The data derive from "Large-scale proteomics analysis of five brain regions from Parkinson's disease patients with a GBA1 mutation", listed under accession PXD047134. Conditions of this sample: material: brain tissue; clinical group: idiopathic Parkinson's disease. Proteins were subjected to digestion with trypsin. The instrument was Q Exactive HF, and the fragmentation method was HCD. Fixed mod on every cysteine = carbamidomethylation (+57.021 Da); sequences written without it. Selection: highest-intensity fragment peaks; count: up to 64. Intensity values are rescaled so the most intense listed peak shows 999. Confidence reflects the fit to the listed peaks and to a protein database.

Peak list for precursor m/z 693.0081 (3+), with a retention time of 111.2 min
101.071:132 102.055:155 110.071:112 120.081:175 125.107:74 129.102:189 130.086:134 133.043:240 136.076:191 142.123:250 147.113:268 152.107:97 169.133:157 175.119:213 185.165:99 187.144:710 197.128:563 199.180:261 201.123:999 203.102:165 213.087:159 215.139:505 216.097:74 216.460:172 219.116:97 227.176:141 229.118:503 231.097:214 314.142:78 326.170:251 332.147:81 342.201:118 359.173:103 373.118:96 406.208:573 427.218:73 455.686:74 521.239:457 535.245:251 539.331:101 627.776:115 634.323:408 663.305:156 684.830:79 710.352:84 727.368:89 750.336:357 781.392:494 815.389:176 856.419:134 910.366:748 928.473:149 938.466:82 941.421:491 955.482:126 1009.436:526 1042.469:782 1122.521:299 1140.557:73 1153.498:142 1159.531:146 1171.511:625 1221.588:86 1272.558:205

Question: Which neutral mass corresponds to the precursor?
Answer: 2076.002 Da; that is (m/z − 1.00728) times 3.

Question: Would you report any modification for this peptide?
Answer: Negative.

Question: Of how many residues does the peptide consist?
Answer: It has 19 residues.

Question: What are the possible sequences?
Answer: DILSNGQQVLVCSQEGSSR [99%]

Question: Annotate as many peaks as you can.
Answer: a(2) (201.123), y(8) (910.366), y(4) (406.208), y(9) (1009.436), b(2) (229.118), y(7) (750.336), y(10) (1122.521), y(5) (535.245), immonium C(cam) (133.043), y(1) (175.119), y(6) (663.305), immonium E (102.055), b(8) (856.419), immonium Q (101.071), b(9) (955.482), b(3) (342.201), y(11) (1221.588), b(7)-H2O (710.352), b(9)-NH3 (938.466), y(8)++ (455.686)
Likely co-fragmented peptide: LTETCFLDCVK (2+, m/z 693.33): y(1) (147.113), b(2) (215.139), y(4) (521.239), y(5) (634.323), y(6) (781.392), y(7) (941.421), y(8) (1042.469), y(9) (1171.511), y(10) (1272.558)